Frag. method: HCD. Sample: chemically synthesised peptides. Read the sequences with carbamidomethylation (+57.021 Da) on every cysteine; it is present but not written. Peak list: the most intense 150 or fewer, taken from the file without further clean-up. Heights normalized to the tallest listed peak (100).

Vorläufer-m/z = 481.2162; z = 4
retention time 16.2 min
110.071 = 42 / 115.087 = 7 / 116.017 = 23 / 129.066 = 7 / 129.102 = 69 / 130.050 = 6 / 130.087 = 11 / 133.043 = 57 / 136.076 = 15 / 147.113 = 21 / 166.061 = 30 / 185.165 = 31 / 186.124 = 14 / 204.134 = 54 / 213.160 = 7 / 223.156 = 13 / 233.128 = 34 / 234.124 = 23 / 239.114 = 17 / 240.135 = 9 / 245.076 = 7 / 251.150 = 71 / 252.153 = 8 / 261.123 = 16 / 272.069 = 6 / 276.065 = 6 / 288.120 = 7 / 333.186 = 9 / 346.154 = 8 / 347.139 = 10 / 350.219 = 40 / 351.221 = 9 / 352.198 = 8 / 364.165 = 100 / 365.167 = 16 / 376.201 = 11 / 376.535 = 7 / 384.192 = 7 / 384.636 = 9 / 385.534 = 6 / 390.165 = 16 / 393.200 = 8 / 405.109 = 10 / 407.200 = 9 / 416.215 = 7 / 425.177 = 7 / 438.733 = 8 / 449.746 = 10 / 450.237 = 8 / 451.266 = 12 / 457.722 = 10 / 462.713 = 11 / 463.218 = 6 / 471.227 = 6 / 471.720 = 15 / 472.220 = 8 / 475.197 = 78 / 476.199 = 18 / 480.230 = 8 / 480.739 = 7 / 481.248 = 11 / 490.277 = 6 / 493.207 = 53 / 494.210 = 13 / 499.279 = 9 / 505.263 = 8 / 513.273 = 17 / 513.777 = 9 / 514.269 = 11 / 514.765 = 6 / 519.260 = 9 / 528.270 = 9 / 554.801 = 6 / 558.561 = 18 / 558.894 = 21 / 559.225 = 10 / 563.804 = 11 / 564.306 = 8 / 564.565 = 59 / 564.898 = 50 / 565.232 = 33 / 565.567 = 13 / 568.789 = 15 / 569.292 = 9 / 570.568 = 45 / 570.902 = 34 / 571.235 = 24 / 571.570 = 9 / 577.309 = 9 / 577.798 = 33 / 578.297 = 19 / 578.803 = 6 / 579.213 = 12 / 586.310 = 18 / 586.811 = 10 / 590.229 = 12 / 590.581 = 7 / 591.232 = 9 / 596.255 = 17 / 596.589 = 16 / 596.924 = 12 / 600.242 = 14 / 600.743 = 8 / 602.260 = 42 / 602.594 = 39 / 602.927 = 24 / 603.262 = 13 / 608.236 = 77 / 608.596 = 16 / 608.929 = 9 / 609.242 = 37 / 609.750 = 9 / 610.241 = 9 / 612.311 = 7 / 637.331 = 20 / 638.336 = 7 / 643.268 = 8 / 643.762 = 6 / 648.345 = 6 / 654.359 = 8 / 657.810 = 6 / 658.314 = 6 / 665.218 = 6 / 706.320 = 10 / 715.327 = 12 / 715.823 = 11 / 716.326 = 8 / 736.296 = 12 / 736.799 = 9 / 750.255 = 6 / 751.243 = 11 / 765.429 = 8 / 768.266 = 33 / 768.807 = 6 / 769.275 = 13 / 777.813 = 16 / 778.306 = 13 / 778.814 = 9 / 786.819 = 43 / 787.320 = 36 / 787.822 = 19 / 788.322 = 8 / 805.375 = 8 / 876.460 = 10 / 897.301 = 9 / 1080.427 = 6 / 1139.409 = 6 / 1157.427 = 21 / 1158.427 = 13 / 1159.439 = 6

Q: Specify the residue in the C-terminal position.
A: Lysine, written K.

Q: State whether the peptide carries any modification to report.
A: No, there is none to report.

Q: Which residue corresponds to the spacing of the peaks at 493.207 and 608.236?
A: The step is 115.029; aspartate (D) has residue mass 115.027 and matches it.

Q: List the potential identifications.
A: VIHTGEKPYECDECGK
Confidence: 99%

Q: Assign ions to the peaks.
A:
mz,ion
110.071,immonium H
129.102,y1-18
130.087,y1-17
133.043,immonium C(cam)
136.076,immonium Y
147.113,y1
185.165,a2
186.124,y2-18
204.134,y2
213.160,b2
223.156,int. IH-28
233.128,int. PY-28
239.114,int. HT
245.076,int. DE
251.150,int. IH
252.153,int. IH 13C
261.123,int. PY
276.065,int. CD
288.120,int. TGE
346.154,y3-18
347.139,y3-17
350.219,b3
351.221,b3 13C
352.198,int. IHT
364.165,y3
365.167,y3 13C
384.636,y6(2+)
385.534,b10(3+)
390.165,int. PYE
405.109,int. ECD
416.215,int. TGEK
425.177,int. HTGE
451.266,b4
475.197,y4-18
476.199,y4-18 13C
490.277,b5-18
493.207,y4
494.210,y4 13C
513.273,b9(2+)
513.777,b9(2+) 13C
568.789,b10-18(2+)
569.292,b10-18(2+) 13C
570.568,y14(3+)
570.902,y14(3+) 13C
571.235,y14(3+) 13C2
571.570,y14(3+) 13C3
577.798,b10(2+)
578.297,b10(2+) 13C
578.803,b10(2+) 13C2
579.213,y9(2+)
590.229,y5-18
591.232,y5-18 13C
608.236,y5
609.242,y5 13C
610.241,y5 13C2
637.331,b6
638.336,b6 13C
643.268,y10(2+)
657.810,b11(2+)
658.314,b11(2+) 13C
706.320,b12-18(2+)
715.327,b12(2+)
715.823,b12(2+) 13C
716.326,b12(2+) 13C2
736.296,y12(2+)
736.799,y12(2+) 13C
750.255,y6-18
751.243,y6-17
765.429,b7
768.266,y6
769.275,y6 13C
777.813,y13-18(2+)
786.819,y13(2+)
787.320,y13(2+) 13C
787.822,y13(2+) 13C2
788.322,y13(2+) 13C3
897.301,y7
1139.409,y9-18
1157.427,y9
1158.427,y9 13C
1159.439,y9 13C2

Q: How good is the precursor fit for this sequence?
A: A theoretical m/z of 481.2159 puts the error at +0.6 ppm.